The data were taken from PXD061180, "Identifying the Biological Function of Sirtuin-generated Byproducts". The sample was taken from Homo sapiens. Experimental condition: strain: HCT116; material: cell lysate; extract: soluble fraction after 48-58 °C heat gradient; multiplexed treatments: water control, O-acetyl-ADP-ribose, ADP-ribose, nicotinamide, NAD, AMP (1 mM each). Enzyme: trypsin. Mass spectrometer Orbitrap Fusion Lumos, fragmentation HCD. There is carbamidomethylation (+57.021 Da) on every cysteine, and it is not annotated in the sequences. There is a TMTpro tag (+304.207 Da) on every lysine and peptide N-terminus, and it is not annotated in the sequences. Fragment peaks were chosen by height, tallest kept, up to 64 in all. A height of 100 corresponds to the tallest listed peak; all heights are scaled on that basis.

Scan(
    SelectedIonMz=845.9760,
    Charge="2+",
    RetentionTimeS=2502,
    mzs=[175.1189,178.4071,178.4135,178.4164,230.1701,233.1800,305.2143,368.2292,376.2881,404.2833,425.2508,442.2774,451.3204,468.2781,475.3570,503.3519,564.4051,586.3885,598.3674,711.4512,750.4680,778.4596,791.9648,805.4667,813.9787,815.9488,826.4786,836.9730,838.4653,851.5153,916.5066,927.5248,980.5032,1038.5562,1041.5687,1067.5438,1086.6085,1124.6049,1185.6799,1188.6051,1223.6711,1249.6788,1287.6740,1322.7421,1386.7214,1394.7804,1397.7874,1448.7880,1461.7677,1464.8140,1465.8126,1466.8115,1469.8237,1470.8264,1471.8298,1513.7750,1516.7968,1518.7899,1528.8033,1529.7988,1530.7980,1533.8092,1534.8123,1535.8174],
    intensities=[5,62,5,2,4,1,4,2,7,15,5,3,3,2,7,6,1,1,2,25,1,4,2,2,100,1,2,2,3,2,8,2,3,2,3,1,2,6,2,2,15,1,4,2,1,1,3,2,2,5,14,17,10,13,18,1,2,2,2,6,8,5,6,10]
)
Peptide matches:
  VVM[Oxidation]NTDLGVGPIR | 0.99
Molecular formula: C67[13C]7H128N18[15N]2O22S; Share of listed intensity explained: 51%; Cleavages seen: 9 of 12; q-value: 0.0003; Neutral mass: 1689.937 Da
Matched peaks:
| m/z | ion |
|---|---|
| 175.1189 | y1 |
| 305.2143 | cleaved tag |
| 368.2292 | y3-NH3 |
| 376.2881 | a1 |
| 404.2833 | b1 |
| 425.2508 | y4-NH3 |
| 442.2774 | y4 |
| 475.3570 | a2 |
| 503.3519 | b2 |
| 586.3885 | b3-CH4SO |
| 598.3674 | y6 |
| 711.4512 | y7 |
| 813.9787 | precursor-CH4SO^2+ |
| 826.4786 | y8 |
| 836.9730 | precursor-H2O^2+ |
| 916.5066 | b6-CH4SO |
| 927.5248 | y9 |
| 980.5032 | b6 |
| 1041.5687 | y10 |
| 1086.6085 | b8-CH4SO |
| 1124.6049 | y11-CH4SO |
| 1185.6799 | b9-CH4SO |
| 1188.6051 | y11 |
| 1223.6711 | y12-CH4SO |
| 1249.6788 | b9 |
| 1287.6740 | y12 |
| 1386.7214 | b11-NH3 |